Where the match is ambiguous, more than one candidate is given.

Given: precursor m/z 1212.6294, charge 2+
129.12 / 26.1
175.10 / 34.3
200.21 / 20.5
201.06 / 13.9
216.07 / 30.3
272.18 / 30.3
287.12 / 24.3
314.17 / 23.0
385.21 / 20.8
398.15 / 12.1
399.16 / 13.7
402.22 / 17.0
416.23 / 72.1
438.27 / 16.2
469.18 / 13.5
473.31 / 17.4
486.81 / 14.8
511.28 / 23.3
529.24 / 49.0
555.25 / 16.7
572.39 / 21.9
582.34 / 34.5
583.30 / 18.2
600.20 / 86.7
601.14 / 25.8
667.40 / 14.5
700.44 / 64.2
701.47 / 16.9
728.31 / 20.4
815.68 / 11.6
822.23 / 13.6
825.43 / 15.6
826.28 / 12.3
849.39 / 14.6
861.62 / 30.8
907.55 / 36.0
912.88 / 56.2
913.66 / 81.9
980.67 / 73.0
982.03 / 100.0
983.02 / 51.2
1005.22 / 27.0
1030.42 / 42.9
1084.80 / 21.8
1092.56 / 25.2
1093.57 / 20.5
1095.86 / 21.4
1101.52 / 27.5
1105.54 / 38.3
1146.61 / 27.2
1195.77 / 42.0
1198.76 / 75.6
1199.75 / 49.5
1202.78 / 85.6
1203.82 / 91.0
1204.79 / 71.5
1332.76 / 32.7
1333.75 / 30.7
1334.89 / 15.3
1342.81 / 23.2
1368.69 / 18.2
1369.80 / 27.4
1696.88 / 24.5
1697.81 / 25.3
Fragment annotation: [(175.10, "y1"), (402.22, "y3"), (473.31, "y4"), (572.39, "y5"), (700.44, "y6"), (1030.42, "y9"), (1101.52, "y10"), (1342.81, "y12"), (1696.88, "y15"), (849.39, "y15(2+)"), (912.88, "y16(2+)"), (1005.22, "y18(2+)"), (1105.54, "y20(2+)"), (216.07, "b2"), (287.12, "b3"), (416.23, "b4"), (529.24, "b5"), (600.20, "b6"), (728.31, "b7"), (825.43, "b8"), (1195.77, "b11"), (385.21, "y3-NH3"), (555.25, "y5-NH3"), (398.15, "b4-H2O"), (399.16, "b4-NH3"), (511.28, "b5-H2O"), (582.34, "b6-H2O"), (1203.82, "precursor-H2O(2+)"), (601.14, "b6+i"), (701.47, "y6+i"), (1697.81, "y15+i")]
What it could be: {"SQAELAKPQELQASQDQVAQVR": "99%"}
Modifications: none; Formula: C101H170N32O37; Calculated mass: 2423.2405 Da; Precursor error: +1.6 ppm; Cleavages seen: 16 of 21; Source protein: Pericentrin (Pcnt, P48725); Stretches of unproven order: S1-Q2, Q9-E10, S14-D16, Q20-V21

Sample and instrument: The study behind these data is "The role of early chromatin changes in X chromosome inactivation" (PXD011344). The sample material stems from Mus musculus. The study examines the order of chromatin and transcription changes during X chromosome loss of activity, induced by doxycycline-driven Xist expression in female mouse embryonic stem cells. To find HDAC3 interaction partners, anti-FLAG immunoprecipitations from endogenously 3xFLAG-tagged HDAC3 cells were compared with untagged parental cells by label-free mass spectrometry, in five replicates each. Conditions of this sample: strain: TX1072 female embryonic stem cell line or derived clone; material: embryonic stem cell nuclear extract; extract: anti-FLAG immunoprecipitation, on-bead digest. Digestion was done with trypsin. Instrument and fragmentation method: Orbitrap Fusion, HCD. Fragments were measured at unit resolution, so match them within 0.5 m/z.